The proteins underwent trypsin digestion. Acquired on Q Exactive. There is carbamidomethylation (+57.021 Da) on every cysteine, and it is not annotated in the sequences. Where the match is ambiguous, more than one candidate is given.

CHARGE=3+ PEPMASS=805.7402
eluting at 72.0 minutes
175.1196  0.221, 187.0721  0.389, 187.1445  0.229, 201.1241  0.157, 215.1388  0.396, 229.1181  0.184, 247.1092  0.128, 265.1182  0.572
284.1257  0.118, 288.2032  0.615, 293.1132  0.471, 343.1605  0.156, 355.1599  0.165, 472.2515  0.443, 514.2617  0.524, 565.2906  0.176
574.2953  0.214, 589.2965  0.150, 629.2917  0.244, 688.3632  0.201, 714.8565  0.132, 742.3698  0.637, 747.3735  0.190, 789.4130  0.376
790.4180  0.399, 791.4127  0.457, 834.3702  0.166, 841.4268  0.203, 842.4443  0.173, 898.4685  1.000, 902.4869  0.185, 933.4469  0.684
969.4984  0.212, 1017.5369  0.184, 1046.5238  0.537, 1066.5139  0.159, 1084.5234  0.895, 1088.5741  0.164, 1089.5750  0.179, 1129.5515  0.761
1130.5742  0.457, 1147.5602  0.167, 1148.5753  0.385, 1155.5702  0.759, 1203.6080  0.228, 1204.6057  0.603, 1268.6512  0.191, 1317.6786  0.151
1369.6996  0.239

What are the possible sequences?
DAPAVHQDVITLADAGVIDHTEK
P(correct): 0.99

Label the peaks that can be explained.
| m/z | ion |
|---|---|
| 898.4685 | y8 |
| 1084.5234 | y10 |
| 1129.5515 | b11-H2O |
| 1155.5702 | y11 |
| 933.4469 | b9 |
| 742.3698 | y6 |
| 1046.5238 | b10 |
| 514.2617 | y4 |
| 791.4127 | y15++ |
| 215.1388 | int(IT) |
| 187.0721 | b2 |
| 629.2917 | y5 |
| 1369.6996 | y13 |
| 187.1445 | int(IT-CO) |
| 574.2953 | b11++ |
| 969.4984 | y9 |
| 841.4268 | y7 |
| 1268.6512 | y12 |
| 229.1181 | int(ID) |
| 565.2906 | b11-H2O++ |
| 1147.5602 | b11 |
| 834.3702 | b8 |
| 355.1599 | b4 |
| 1066.5139 | y10-H2O |
| 201.1241 | int(ID-CO) |
| 343.1605 | int(QDV) |
| 714.8565 | b14-H2O++ |
| 284.1257 | b3 |

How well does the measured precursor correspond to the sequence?
Taking 805.7432 as the calculated m/z, the error equals -3.7 ppm.